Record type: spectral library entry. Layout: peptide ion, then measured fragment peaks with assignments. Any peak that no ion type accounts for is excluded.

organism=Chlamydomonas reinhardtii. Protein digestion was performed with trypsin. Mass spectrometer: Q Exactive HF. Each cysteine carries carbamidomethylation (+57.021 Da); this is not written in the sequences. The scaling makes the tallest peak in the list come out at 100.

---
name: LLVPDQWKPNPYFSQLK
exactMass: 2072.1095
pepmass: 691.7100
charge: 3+
mz: [120.081, 129.102, 147.113, 199.180, 227.175, 260.197, 329.180, 341.146, 475.288, 527.225, 611.333, 622.354, 655.317, 874.448, 882.471, 1093.568, 1221.670]
rel_int: [1.8, 1.9, 1.5, 10.4, 16.6, 1.3, 1.5, 13.1, 6.2, 4.9, 4.1, 9.1, 4.3, 12.7, 27.9, 100.0, 12.4]
assignment: ["immonium F", "y1-H2O", "y1", "a2", "b2", "y2", "internal-SQL", "internal-PDQ", "y4", "internal-PDQW", "y10^2", "y5", "internal-PDQWK", "y14^2", "y7", "y9", "y10"]
Assignment confidence: 0.99

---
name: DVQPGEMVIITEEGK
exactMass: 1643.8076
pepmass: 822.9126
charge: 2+
mz: [101.071, 129.102, 155.081, 187.072, 187.107, 204.135, 215.102, 284.123, 318.109, 343.155, 415.167, 563.264, 676.349, 789.432, 1019.534, 1302.663]
rel_int: [1.8, 1.4, 1.1, 1.4, 7.0, 2.1, 3.8, 2.9, 2.4, 3.0, 5.0, 14.0, 11.8, 17.6, 23.5, 100.0]
assignment: ["immonium Q", "y1-H2O", "internal-PG", "internal-GE", "a2", "y2", "b2", "internal-PGE", "internal-GEM", "b3", "internal-PGEM", "y5", "y6", "y7", "y9", "y12"]
Assignment confidence: 0.99